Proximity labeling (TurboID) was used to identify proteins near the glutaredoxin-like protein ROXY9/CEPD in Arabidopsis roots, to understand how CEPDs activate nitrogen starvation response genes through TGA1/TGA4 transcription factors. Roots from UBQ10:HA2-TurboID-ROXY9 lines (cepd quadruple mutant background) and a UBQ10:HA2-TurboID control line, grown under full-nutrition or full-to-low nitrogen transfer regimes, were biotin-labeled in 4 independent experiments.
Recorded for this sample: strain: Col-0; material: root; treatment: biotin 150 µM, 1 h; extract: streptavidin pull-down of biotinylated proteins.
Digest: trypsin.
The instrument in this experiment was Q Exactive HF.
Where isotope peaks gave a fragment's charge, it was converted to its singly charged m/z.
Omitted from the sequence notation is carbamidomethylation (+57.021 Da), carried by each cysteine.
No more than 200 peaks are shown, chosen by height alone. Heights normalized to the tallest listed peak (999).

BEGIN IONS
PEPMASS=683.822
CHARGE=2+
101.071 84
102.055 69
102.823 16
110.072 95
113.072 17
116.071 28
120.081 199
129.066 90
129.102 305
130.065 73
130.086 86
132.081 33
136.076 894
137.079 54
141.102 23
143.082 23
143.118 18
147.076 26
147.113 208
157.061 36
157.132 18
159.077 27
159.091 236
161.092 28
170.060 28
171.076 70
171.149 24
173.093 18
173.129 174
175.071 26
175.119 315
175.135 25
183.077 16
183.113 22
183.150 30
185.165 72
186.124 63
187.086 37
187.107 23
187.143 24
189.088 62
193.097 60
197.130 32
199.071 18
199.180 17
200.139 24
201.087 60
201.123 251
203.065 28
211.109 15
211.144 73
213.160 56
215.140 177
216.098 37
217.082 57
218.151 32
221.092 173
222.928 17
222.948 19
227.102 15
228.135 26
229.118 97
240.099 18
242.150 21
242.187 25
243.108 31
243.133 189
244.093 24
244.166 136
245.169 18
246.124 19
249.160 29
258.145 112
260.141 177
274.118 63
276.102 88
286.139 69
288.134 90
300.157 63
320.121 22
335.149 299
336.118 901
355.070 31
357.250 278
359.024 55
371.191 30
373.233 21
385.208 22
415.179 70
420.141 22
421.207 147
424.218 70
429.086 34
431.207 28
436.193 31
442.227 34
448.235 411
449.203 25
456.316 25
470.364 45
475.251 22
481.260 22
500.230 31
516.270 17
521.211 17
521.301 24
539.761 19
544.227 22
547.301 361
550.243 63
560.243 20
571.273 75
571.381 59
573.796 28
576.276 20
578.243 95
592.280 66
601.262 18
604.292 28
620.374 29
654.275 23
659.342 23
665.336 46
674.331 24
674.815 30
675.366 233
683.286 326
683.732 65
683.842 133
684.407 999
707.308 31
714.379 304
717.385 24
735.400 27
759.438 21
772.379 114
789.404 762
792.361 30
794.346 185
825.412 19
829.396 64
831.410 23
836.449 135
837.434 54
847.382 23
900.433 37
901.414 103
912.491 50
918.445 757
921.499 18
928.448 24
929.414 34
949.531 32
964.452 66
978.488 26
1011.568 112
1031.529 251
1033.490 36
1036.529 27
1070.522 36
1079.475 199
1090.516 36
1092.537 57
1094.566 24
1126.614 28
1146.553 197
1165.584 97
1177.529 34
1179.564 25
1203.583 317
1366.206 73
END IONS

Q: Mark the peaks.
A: imm. Q at 101.07, imm. E at 102.06, imm. Y at 136.08, imm. Y M+1 at 137.08, y1 at 175.12, int. VL-28 at 185.17, a2 at 193.10, int. QV-28 at 200.14, int. DL-28 at 201.12, int. VL at 213.16, int. LE-28 at 215.14, int. EN-28 at 216.10, b2 at 221.09, int. QV at 228.14, int. DL at 229.12, int. NQ at 243.11, int. LE at 243.13, int. EN at 244.09, int. GDL at 286.14, y2 at 335.15, b3 at 336.12, int. GDLE at 415.18, a4 at 421.21, y3-17 at 431.21, y3 at 448.24, b4 at 449.20, y8(2+) at 516.27, y4 at 547.30, b5 at 578.24, p-18(2+) at 674.82, y5 at 675.37, y6-17 at 772.38, y6 at 789.40, y7-18 at 900.43, b8-18 at 901.41, y7 at 918.45, y8 at 1031.53, y9 at 1146.55, y10 at 1203.58

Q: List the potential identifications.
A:
  YGDLENQVLCR, 0.99

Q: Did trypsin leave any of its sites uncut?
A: There are none.

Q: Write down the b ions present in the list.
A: b2, b3, b4 and b5.